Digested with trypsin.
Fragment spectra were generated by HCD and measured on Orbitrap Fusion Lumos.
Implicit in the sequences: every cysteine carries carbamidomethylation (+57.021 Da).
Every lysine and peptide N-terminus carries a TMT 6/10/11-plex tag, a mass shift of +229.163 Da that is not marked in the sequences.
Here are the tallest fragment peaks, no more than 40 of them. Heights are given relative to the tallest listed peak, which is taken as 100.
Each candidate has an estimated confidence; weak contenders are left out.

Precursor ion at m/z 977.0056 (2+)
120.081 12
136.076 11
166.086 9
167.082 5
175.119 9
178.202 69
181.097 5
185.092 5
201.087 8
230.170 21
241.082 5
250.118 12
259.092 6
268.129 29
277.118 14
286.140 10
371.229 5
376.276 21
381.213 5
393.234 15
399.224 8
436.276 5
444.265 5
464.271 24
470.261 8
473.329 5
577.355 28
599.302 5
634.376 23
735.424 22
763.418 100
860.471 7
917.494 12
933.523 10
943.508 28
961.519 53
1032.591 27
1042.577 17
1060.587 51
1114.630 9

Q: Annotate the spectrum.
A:
ion	m/z
F immonium	120.081
Y immonium	136.076
y1	166.086
int(PS-H2O)	167.082
int(PS)	185.092
int(AE)	201.087
tag ion	230.170
int(EE-H2O)	241.082
int(EE)	259.092
int(PST-H2O)	268.129
y2-H2O	277.118
int(PST)	286.140
b1	393.234
int(PSTL)	399.224
a2	436.276
b2	464.271
int(PSTLA)	470.261
b3	577.355
int(PSTLAE)	599.302
b4	634.376
a5	735.424
b5	763.418
b6	860.471
a7	933.523
b7-H2O	943.508
b7	961.519
a8	1032.591
b8-H2O	1042.577
b8	1060.587

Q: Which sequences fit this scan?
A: YAIGEPTVPSTLAEEF 99%

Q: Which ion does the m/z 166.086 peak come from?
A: The ion observed at m/z 166.086 is y1. It represents the last residue (F), charge 1+.

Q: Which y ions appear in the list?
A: y1.